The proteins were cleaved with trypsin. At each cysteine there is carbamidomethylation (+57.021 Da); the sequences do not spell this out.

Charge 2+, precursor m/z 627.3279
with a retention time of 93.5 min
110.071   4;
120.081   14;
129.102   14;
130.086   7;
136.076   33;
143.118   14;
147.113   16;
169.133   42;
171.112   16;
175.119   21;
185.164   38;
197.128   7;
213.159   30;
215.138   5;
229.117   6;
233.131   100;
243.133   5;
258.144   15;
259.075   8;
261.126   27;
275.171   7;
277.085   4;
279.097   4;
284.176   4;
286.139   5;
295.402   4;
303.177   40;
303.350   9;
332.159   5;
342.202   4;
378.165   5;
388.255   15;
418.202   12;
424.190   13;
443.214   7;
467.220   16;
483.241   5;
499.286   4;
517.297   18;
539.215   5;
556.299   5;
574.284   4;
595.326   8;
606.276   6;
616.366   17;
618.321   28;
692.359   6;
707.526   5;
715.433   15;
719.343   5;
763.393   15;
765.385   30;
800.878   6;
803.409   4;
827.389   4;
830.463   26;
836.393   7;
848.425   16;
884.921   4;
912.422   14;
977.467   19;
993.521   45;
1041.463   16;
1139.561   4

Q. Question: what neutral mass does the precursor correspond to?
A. It is 1252.641 Da, since (m/z − 1.00728) × 2 gives that value.

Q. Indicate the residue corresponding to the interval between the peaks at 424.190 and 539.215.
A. The gap equals 115.025 and corresponds to aspartate (D), which has a residue mass of 115.027.

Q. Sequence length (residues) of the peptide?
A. Peptide length = 10 residues.

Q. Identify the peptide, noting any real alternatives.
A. M[Oxidation]LYDVVEIQK
Confidence: 0.99

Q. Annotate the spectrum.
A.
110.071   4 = none;
120.081   14 = none;
129.102   14 = y1-18;
130.086   7 = y1-17;
136.076   33 = Y immonium;
143.118   14 = none;
147.113   16 = y1;
169.133   42 = none;
171.112   16 = none;
175.119   21 = none;
185.164   38 = none;
197.128   7 = b2-64;
213.159   30 = none;
215.138   5 = int. EI-28;
229.117   6 = int. VE;
233.131   100 = a2;
243.133   5 = int. EI;
258.144   15 = y2-17;
259.075   8 = none;
261.126   27 = b2;
275.171   7 = y2;
277.085   4 = none;
279.097   4 = int. YD;
284.176   4 = none;
286.139   5 = none;
295.402   4 = none;
303.177   40 = none;
303.350   9 = none;
332.159   5 = none;
342.202   4 = int. VEI;
378.165   5 = int. YDV;
388.255   15 = y3;
418.202   12 = none;
424.190   13 = b3;
443.214   7 = int. DVVE;
467.220   16 = none;
483.241   5 = none;
499.286   4 = y4-18;
517.297   18 = y4;
539.215   5 = b4;
556.299   5 = none;
574.284   4 = b5-64;
595.326   8 = prec-64^2;
606.276   6 = none;
616.366   17 = y5;
618.321   28 = prec-18^2;
692.359   6 = none;
707.526   5 = none;
715.433   15 = y6;
719.343   5 = b6-18;
763.393   15 = none;
765.385   30 = none;
800.878   6 = none;
803.409   4 = none;
827.389   4 = none;
830.463   26 = y7;
836.393   7 = none;
848.425   16 = none;
884.921   4 = none;
912.422   14 = none;
977.467   19 = none;
993.521   45 = y8;
1041.463   16 = none;
1139.561   4 = none

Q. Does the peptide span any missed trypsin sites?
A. No.